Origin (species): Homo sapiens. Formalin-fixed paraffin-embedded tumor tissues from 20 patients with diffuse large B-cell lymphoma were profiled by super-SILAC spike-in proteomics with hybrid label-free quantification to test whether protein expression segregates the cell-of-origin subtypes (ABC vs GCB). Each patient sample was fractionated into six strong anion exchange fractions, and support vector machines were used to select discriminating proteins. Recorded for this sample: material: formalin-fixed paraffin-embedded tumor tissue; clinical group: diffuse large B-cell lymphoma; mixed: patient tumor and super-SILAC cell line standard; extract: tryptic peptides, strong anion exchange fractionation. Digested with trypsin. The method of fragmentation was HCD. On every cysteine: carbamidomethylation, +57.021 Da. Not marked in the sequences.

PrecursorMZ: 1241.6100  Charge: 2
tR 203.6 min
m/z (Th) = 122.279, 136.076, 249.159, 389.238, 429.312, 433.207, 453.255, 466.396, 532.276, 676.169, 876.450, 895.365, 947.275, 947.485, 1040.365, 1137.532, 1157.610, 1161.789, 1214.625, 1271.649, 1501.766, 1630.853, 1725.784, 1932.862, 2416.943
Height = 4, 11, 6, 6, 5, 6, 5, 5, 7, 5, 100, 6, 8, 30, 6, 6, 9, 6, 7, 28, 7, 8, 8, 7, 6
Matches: {"YLSSVSSQETQ[Deamidated]GGPLAPMTGTIEK": "45%", "YLSSVSSQETQGGPLAPMTGTIEK isolated at M+1": "35%", "YLSSVSSQ[Deamidated]ETQGGPLAPMTGTIEK": "10%"}
Protein match: Methylcrotonoyl-CoA carboxylase subunit alpha, mitochondrial (MCCC1, Q96RQ3) | Species: Homo sapiens
Annotation under the best match:
| m/z | ion |
|---|---|
| 389.24 | y3 |
| 876.45 | y8 |
| 947.49 | y9 |
| 1157.61 | y11 |
| 1214.63 | y12 |
| 1271.65 | y13 |
| 1501.77 | y15 |
| 433.21 | b4-H2O |
| 532.28 | b5-H2O |
| 249.16 | a2 |
| 136.08 | Y immonium |